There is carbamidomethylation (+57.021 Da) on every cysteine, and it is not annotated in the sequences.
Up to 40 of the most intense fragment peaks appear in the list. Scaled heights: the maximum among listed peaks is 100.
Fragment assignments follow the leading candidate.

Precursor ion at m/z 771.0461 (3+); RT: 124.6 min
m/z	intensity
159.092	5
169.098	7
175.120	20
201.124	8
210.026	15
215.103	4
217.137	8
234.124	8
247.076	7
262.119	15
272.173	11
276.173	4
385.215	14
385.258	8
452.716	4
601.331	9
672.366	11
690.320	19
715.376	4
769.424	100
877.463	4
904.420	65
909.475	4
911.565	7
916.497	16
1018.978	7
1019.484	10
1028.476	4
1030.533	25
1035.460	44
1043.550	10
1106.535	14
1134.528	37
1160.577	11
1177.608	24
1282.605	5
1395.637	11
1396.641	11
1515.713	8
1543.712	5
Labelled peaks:
175.120	y1 +R
272.173	y2 +P
385.258	y3 +L
601.331	y5 +SE
672.366	y6 +A
769.424	y7 +P
385.215	y7 2+
916.497	y8 +F
1030.533	y9 +N
1177.608	y10 +F
690.320	b6
904.420	b8 +VD
452.716	b8 2+
1035.460	b9 +M
1134.528	b10 +V
1395.637	b12 +FN
1160.577	y10-NH3
1106.535	a10
169.098	internal PA
215.103	internal VD
234.124	internal FN-CO
247.076	internal DM
262.119	internal FN
1396.641	b12 13C
Match: RFEAGEVDMVFNFPASELPR, 0.99
Chemical formula: C104H155N27O31S | Precursor error: +2.7 ppm | Matched intensity: 82% | Backbone bonds with an ion: 12 of 19 | Neutral mass: 2310.116 Da

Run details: For digestion, trypsin was used. Which instrument? Q Exactive.